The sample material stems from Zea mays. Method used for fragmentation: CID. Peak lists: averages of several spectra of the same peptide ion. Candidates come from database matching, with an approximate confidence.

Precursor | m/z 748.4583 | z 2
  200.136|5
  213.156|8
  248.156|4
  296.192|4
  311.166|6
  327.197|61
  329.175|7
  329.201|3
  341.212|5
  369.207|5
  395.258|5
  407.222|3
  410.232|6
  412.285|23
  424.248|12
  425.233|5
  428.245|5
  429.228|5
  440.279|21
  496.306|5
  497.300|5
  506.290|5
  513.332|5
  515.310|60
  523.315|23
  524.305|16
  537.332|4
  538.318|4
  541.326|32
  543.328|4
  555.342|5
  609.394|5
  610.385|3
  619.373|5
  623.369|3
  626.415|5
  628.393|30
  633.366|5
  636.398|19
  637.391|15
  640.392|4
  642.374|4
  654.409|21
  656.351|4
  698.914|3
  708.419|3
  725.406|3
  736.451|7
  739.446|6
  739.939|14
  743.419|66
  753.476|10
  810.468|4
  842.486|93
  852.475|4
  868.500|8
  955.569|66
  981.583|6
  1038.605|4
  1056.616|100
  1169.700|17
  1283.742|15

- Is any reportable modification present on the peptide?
  No.

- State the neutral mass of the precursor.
  The neutral mass is 1494.902 Da, from (m/z − 1.00728) × 2.

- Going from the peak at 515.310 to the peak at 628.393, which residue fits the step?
  The gap equals 113.083 and corresponds to leucine or isoleucine (L/I), which has a residue mass of 113.084.

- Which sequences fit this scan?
  VLNITLVDLPGITK - 0.99

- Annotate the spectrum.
  b(2)	213.156
y(2)	248.156
internal NIT-H2O	311.166
b(3)	327.197
internal NIT	329.175
internal LNI	341.212
internal PGIT	369.207
a(4)	412.285
internal VDLP	425.233
internal TLVD	429.228
b(4)	440.279
y(5)-H2O	497.300
a(5)	513.332
y(5)	515.310
b(5)-H2O	523.315
b(5)-NH3	524.305
b(5)	541.326
y(6)-H2O	610.385
a(6)	626.415
y(6)	628.393
y(12)-H2O^2	633.366
b(6)-H2O	636.398
b(6)-H2O iso1	637.391
y(12)^2	642.374
b(6)	654.409
y(13)^2	698.914
y(7)-H2O	725.406
b(7)-NH3	736.451
precursor-H2O^2	739.446
precursor-NH3^2	739.939
y(7)	743.419
b(7)	753.476
y(8)	842.486
b(8)	868.500
y(9)	955.569
b(9)	981.583
y(10)-H2O	1038.605
y(10)	1056.616
y(11)	1169.700
y(12)	1283.742

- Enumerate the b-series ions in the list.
  b2, b3, b4, b5, b6, b7, b8 and b9.

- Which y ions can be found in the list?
  y2, y5, y6, y7, y8, y9, y10, y11, y12 and y13.

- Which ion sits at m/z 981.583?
  What appears at m/z 981.583 is b(9), namely the first 9 residues (VLNITLVDL), charge 1+.